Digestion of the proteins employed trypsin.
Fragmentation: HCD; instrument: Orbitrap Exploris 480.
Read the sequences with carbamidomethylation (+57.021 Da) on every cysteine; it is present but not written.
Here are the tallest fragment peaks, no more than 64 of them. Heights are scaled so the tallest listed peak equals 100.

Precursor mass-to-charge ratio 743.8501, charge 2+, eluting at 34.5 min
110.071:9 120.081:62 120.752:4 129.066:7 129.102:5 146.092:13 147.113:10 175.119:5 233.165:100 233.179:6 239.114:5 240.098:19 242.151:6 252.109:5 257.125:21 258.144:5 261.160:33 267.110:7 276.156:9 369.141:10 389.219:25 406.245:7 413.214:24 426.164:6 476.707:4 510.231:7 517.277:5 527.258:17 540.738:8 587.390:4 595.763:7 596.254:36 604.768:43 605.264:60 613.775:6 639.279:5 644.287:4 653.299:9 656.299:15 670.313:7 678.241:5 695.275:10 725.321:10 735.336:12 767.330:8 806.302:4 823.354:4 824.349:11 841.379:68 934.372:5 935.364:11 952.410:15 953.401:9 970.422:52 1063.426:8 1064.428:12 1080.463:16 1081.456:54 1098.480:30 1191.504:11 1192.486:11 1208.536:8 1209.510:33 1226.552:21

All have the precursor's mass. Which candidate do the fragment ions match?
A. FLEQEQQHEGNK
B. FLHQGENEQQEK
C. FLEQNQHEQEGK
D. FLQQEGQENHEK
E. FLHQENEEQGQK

D, which is FLQQEGQENHEK. Matches among the b and y ions: 5 for A, 6 for B, 5 for C, 13 for D and 5 for E.

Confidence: firm
Matched peaks:
147.113  y1
276.156  y2
413.214  y3
527.258  y4
656.299  y5
841.379  y7
970.422  y8
1098.480  y9
613.775  y10²⁺
670.313  y11²⁺
261.160  b2
389.219  b3
517.277  b4
129.102  y1-H2O
258.144  y2-H2O
510.231  y4-NH3
639.279  y5-NH3
767.330  y6-NH3
824.349  y7-NH3
952.410  y8-H2O
953.401  y8-NH3
476.707  y8-H2O²⁺
1080.463  y9-H2O
1081.456  y9-NH3
540.738  y9-H2O²⁺
1208.536  y10-H2O
1209.510  y10-NH3
604.768  y10-H2O²⁺
605.264  y10-NH3²⁺
233.165  a2
735.336  precursor-NH3²⁺
239.114  internal-HE-CO
242.151  internal-LQ
252.109  internal-NH
257.125  internal-QQ
267.110  internal-HE
110.071  Imm-H
120.081  Imm-F